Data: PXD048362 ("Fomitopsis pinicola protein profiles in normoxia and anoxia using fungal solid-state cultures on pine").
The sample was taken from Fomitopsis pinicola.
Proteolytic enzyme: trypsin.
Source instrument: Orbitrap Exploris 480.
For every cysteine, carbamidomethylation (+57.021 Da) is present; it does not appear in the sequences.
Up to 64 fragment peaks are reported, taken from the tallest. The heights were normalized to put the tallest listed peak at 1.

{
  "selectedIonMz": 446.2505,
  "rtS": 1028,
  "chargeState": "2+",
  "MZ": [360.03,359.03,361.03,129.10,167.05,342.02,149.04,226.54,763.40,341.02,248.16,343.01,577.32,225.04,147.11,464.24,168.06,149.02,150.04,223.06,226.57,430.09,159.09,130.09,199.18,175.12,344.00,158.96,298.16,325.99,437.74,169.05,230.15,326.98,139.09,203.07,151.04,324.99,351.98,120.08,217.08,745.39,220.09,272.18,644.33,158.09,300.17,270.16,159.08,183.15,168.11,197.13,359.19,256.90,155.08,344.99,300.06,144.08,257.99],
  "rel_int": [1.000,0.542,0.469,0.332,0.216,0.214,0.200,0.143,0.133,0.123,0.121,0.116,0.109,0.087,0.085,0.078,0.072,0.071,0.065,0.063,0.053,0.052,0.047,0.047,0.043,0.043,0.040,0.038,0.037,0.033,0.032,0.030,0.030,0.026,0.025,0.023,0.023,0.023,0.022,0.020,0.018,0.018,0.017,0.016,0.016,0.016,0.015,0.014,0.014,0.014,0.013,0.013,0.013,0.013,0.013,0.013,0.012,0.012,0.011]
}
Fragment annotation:
147.11 y1 +K
248.16 y2 +T
464.24 y4 +SE
577.32 y5 +L
763.40 y6 +W
644.33 b5
745.39 b6 +T
129.10 y1-18
130.09 y1-17
230.15 y2-18
359.19 y3-18
298.16 b2-17
437.74 parent-17^2
159.09 Imm-W
Peptide: KWLSETK
Posterior probability: 0.90
Mods: none | Formula: C41H66N10O12 | Mass error: +0.3 ppm | Matched intensity: 21% | Bond coverage: 5 of 6 | Protein: Epoxide hydrolase N-terminal domain-containing protein (FOMPIDRAFT_1030016, S8FI21) | Position in protein: 59-65 | Measured neutral mass: 890.486 Da